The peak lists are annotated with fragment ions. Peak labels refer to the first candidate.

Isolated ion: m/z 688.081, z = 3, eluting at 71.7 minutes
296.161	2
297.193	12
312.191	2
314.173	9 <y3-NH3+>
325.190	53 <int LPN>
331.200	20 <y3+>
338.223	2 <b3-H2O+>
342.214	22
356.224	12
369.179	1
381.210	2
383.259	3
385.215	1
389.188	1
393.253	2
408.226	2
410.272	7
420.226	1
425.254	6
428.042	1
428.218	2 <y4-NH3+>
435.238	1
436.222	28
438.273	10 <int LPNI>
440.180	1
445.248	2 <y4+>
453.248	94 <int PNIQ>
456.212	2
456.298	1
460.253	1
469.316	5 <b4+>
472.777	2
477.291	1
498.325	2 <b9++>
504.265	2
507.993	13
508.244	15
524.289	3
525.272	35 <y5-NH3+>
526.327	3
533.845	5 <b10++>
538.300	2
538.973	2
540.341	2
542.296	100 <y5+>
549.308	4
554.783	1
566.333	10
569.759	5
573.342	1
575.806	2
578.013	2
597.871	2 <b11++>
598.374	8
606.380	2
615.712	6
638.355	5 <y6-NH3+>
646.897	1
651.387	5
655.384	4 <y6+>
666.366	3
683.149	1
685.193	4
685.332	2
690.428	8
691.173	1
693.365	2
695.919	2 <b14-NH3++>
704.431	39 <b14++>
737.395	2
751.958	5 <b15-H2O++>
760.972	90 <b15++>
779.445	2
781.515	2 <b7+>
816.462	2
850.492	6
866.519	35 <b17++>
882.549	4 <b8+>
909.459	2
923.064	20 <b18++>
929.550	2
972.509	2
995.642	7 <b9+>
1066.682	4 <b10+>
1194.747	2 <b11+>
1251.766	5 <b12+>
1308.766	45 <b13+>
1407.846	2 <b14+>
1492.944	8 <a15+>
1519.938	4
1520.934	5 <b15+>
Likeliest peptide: NKLLGRVTIAQGGVLPNIQA
Confidence: 99%
PTMs: none | Calculated mass: 2061.2059 Da | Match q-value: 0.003 | Observed mass: 2061.221 Da

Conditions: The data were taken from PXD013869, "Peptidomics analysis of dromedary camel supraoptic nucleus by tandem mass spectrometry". The sample analysed here came from Camelus dromedarius. Recorded for this sample: run type: fraction series; material: supraoptic nucleus; setting: winter; extract: aqueous 2,5-dihydroxybenzoic acid extract, C18 HPLC fraction. No enzymatic digestion preceded the measurement of these peptides. Instrument | impact HD.